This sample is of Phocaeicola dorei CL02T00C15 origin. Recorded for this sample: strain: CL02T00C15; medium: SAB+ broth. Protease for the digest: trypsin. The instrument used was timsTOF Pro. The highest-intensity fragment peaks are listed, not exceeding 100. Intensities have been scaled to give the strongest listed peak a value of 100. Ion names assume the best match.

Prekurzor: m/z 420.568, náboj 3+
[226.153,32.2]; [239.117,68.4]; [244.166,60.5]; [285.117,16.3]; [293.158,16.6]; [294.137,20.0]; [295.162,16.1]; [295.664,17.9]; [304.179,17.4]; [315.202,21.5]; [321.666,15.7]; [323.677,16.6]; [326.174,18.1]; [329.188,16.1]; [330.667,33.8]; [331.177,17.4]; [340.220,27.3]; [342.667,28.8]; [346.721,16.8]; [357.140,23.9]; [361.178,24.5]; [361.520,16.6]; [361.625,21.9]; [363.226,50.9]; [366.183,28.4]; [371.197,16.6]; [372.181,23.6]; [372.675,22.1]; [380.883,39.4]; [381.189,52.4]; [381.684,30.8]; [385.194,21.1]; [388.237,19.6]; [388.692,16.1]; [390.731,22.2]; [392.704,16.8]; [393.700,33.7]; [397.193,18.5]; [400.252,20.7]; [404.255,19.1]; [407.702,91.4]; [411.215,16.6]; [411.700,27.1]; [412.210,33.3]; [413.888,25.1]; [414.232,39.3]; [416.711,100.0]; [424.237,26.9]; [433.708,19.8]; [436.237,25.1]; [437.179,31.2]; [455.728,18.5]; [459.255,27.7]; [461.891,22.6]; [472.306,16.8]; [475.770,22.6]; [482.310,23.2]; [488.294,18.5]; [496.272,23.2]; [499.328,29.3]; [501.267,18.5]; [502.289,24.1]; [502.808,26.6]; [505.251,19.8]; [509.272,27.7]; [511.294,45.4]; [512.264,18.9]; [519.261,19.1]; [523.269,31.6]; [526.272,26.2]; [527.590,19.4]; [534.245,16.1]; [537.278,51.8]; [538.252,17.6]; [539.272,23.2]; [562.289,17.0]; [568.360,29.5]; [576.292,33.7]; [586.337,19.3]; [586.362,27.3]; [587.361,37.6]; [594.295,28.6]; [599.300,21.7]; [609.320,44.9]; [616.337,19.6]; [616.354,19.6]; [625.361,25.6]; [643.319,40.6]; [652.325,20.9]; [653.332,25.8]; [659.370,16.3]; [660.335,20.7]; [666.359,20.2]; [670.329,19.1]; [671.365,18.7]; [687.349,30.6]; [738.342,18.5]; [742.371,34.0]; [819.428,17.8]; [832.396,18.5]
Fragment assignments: y2 +PK = 244.166, y3 +A = 315.202, y5 +AI = 499.328, y6 +S = 586.362, y9²⁺ +INH = 475.770, y10²⁺ +A = 511.294, b2 +TH = 239.117, b5 +AIN = 537.278, b7²⁺ +HS = 381.189, b8 +A = 832.396, b8²⁺ = 416.711, y10-H2O²⁺ = 502.289, b5-H2O = 519.261, b7-H2O²⁺ = 372.181, b7-NH3²⁺ = 372.675, b8-H2O²⁺ = 407.702
Likeliest peptide: THAINHSAIAPK (98%)
Modified residues: none
Calculated monoisotopic mass: 1258.6782 Da
Explained intensity: 25%
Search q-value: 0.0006
Neutral mass: 1258.682 Da